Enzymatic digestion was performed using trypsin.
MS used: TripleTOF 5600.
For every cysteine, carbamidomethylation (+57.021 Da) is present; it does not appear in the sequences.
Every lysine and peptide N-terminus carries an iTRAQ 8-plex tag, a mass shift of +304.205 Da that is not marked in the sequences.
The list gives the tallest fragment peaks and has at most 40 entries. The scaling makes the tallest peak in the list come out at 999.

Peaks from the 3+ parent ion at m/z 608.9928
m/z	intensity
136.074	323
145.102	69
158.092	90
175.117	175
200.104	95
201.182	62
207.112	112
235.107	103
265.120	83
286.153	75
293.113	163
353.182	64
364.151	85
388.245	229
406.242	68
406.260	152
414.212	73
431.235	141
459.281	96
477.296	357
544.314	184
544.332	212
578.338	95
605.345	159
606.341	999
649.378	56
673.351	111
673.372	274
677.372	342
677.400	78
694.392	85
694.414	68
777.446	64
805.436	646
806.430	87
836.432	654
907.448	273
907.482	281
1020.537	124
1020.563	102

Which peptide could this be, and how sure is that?
1. TAEAQLAYELQGAR [very high]

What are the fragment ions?
136.074: imm(Y), 158.092: y1-NH3, 175.117: y1, 200.104: internal AQ, 207.112: internal AY-CO, 235.107: internal AY, 286.153: y3-NH3, 293.113: internal YE, 364.151: internal AYE, 406.260: b1, 414.212: y4-NH3, 431.235: y4, 459.281: b2-H2O, 477.296: b2, 544.314: y5, 578.338: a3, 606.341: b3, 649.378: a4, 673.372: y6, 677.372: b4, 805.436: b5, 836.432: y7, 907.448: y8, 1020.537: y9

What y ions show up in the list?
y1, y4, y5, y6, y7, y8 and y9.

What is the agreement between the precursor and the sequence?
The theoretical m/z is 608.9968, which gives an error of -6.5 ppm.

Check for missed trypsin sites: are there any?
None present.

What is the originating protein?
Flotillin (FLOT2, A0ABI8AMH0), residues 234 to 247.